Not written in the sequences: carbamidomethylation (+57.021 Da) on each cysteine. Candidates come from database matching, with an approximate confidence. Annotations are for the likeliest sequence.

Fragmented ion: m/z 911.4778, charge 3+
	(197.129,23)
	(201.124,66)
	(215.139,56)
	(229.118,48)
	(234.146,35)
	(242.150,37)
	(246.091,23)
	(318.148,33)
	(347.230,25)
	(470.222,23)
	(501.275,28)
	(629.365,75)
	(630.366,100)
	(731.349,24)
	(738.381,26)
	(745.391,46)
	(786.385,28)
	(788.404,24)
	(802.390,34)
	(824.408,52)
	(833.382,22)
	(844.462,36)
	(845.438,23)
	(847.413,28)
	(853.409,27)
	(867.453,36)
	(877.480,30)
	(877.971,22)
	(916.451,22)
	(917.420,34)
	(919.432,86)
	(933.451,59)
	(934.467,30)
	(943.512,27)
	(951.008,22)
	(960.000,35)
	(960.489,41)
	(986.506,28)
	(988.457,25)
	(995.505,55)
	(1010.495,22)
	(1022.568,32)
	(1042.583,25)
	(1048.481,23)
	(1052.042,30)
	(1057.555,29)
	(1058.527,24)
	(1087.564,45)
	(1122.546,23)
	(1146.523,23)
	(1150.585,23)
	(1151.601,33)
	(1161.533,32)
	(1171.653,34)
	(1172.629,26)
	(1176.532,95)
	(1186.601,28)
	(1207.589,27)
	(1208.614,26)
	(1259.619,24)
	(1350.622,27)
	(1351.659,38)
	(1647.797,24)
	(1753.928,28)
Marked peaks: 1176.532 (y11), 995.505 (y19(2+)), 824.408 (y15(2+)), 1087.564 (y21(2+)), 960.000 (y18(2+)), 318.148 (b3), 1151.601 (y22(2+)), 1052.042 (y20(2+)), 986.506 (y19-18(2+)), 1647.797 (y15)
Best hit: LGM[Oxidation]LQALASLAPVFKPGCSDLSGEVR (confidence 0.90); else TLFADAAAAFPDEKIEVVVNNAGITR (confidence 0.05)
Different peptides fit this precursor.
Calculated mass: 2731.4037 Da
Error: +2.9 ppm
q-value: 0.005
Protein: Uncharacterized protein (Esi_0097_0002, D7G995)
Protein's organism: Ectocarpus siliculosus

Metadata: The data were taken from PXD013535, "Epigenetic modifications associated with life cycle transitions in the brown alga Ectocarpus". The origin of the sample is Ectocarpus siliculosus. The sample: strain: Ec32; material: histones from isolated nuclei; extract: acid-extracted histones, SDS-PAGE gel band, protease digest. The proteins underwent trypsin digestion. Instrument: Q Exactive HF-X (fragmentation by HCD).